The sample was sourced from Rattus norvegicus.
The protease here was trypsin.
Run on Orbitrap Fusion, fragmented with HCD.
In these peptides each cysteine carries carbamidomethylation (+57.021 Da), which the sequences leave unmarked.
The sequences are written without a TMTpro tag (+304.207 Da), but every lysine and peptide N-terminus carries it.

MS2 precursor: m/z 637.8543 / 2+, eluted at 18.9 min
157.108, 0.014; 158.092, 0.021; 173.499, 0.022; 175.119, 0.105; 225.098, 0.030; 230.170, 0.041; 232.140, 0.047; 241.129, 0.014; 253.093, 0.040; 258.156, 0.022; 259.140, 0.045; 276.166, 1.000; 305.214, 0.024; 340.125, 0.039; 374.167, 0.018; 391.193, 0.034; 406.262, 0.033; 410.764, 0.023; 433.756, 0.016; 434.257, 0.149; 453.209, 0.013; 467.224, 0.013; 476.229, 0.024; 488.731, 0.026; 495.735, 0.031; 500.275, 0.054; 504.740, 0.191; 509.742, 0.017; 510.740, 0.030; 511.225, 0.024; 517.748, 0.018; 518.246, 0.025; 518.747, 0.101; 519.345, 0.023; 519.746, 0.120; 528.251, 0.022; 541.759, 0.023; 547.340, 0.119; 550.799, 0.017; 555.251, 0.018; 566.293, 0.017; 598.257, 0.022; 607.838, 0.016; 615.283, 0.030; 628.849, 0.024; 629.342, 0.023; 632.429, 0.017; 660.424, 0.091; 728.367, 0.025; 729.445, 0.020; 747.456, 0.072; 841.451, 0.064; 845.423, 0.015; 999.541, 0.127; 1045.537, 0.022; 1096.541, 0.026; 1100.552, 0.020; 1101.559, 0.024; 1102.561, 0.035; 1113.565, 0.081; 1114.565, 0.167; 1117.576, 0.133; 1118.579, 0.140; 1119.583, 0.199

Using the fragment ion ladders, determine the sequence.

The precursor at m/z 637.8543 with charge 2+ has a neutral mass of 1273.694 Da.

y series, read from the C-terminus, beginning at water plus a proton (19.018):
y1 175.119: +156.101 = R
y2 276.166: +101.047 = T
y3 391.193: +115.027 = D
y4 528.251: +137.058 = H
y5 615.283: +87.032 = S
y6 728.367: +113.084 = L/I
y7 841.451: +113.084 = L/I
Difference between MH+ and the last y ion: 433.25 = E with the terminal +304.21

b series, N-terminal end first, starting from the mass of a proton (1.007):
b1 434.257: +433.250 = E with the terminal +304.21
b2 547.340: +113.083 = L/I
b3 660.424: +113.084 = L/I
b4 747.456: +87.032 = S
b6 999.541: +252.085 = perhaps D + H (order unknown)
Delta (MH+ - H2O - last b): 257.15 = perhaps R + T (order unknown)

So the match is EIISHDTR, and its mass works out to 1273.695 Da. The masses do not tell L from I, so that choice is not read from the ladders.

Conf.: 0.99
What each peak is:
- y1-H2O, 157.108
- y1-NH3, 158.092
- y1, 175.119
- int. SH, 225.098
- int. HD, 253.093
- y2-H2O, 258.156
- y2-NH3, 259.140
- y2, 276.166
- tag ion, 305.214
- int. SHD, 340.125
- y3-NH3, 374.167
- y3, 391.193
- a1, 406.262
- b5-H2O^2, 433.756
- b1, 434.257
- int. ISHD, 453.209
- b6^2, 500.275
- y4-NH3, 511.225
- a2, 519.345
- y4, 528.251
- b2, 547.340
- b7^2, 550.799
- y5-NH3, 598.257
- y5, 615.283
- prec-H2O^2, 628.849
- prec-NH3^2, 629.342
- a3, 632.429
- b3, 660.424
- y6, 728.367
- b4-H2O, 729.445
- b4, 747.456
- y7, 841.451
- b6, 999.541